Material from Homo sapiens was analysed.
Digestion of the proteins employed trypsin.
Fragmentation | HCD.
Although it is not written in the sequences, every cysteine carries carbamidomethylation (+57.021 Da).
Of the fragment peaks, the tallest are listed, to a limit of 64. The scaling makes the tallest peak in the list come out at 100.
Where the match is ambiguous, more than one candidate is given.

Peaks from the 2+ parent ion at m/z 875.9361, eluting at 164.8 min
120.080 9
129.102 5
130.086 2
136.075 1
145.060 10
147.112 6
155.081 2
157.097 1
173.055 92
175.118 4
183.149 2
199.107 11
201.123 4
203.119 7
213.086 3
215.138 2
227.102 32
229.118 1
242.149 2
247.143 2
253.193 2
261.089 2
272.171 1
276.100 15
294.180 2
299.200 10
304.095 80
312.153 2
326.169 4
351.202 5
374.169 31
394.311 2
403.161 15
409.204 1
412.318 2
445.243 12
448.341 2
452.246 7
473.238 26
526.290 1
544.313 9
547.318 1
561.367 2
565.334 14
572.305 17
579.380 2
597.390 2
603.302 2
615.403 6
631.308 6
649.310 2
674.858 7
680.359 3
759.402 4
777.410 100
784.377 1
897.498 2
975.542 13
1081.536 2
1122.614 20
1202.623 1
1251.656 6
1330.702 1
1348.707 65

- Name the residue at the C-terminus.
  Lysine, i.e. K.

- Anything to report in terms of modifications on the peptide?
  Affirmative: carbamylation on the N-terminus.

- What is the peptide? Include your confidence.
  (+43.01)-EMVPEFVVPDLTGFK
Estimated confidence: 99%

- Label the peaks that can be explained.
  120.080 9 imm. F
129.102 5 y_1-H2O
130.086 2 y_1-NH3
136.075 1 unassigned
145.060 10 a_1
147.112 6 y_1
155.081 2 unassigned
157.097 1 unassigned
173.055 92 b_1
175.118 4 unassigned
183.149 2 unassigned
199.107 11 internal-PE-CO
201.123 4 internal-DL-CO
203.119 7 unassigned
213.086 3 internal-PD
215.138 2 internal-LT
227.102 32 internal-PE
229.118 1 internal-DL
242.149 2 unassigned
247.143 2 internal-FV
253.193 2 unassigned
261.089 2 unassigned
272.171 1 unassigned
276.100 15 a_2
294.180 2 y_2
299.200 10 unassigned
304.095 80 b_2
312.153 2 internal-VPD
326.169 4 internal-VPE
351.202 5 y_3
374.169 31 internal-PEF
394.311 2 unassigned
403.161 15 b_3
409.204 1 unassigned
412.318 2 unassigned
445.243 12 unassigned
448.341 2 unassigned
452.246 7 y_4
473.238 26 internal-VPEF
526.290 1 unassigned
544.313 9 unassigned
547.318 1 y_5-H2O
561.367 2 unassigned
565.334 14 y_5
572.305 17 internal-PEFVV
579.380 2 unassigned
597.390 2 unassigned
603.302 2 unassigned
615.403 6 unassigned
631.308 6 internal-PDLTGF
649.310 2 unassigned
674.858 7 y_12++
680.359 3 y_6
759.402 4 y_7-H2O
777.410 100 y_7
784.377 1 unassigned
897.498 2 unassigned
975.542 13 y_9
1081.536 2 unassigned
1122.614 20 y_10
1202.623 1 unassigned
1251.656 6 y_11
1330.702 1 y_12-H2O
1348.707 65 y_12

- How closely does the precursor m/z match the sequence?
  Theoretical m/z = 875.9397, thus error = -4.1 ppm.

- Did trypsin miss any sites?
  There are none.

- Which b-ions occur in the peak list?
  b1, b2 and b3.

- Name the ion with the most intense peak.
  m/z 777.410, ion y_7, the last 7 residues (PDLTGFK), charge 1+.